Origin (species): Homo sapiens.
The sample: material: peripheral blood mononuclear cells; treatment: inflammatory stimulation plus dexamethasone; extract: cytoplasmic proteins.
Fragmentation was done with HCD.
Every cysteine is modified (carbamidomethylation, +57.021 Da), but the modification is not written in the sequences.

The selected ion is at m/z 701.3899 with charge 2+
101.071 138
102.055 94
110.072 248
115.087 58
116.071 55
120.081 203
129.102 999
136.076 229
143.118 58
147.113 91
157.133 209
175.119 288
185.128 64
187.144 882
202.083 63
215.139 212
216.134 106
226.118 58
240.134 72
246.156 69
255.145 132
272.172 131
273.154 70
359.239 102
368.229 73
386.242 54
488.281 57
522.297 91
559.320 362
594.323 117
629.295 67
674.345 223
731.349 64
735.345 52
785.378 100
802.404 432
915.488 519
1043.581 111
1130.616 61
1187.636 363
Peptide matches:
  TIGSKLQDAEIAR, 0.99
Elemental formula: C59H104N18O21
From protein: Protein S100-A6 (S100A6, P06703)
Protein's organism: Homo sapiens
Neutral mass: 1400.765 Da
Order not shown by the fragments: T1-I2
Ions assigned: 187.144 (a2), 915.488 (y8), 802.404 (y7), 1187.636 (y11), 559.320 (y5), 175.119 (y1), 674.345 (y6), 215.139 (b2), 157.133 (internal IA-CO), 101.071 (imm Q), 255.145 (internal GSK-H2O), 594.323 (y11++), 1043.581 (y9), 216.134 (internal SK), 359.239 (y3), 785.378 (y7-NH3), 102.055 (imm E), 522.297 (y9++), 273.154 (internal GSK), 246.156 (y2), 185.128 (internal IA), 1130.616 (y10), 488.281 (y4), 386.242 (internal IGSK)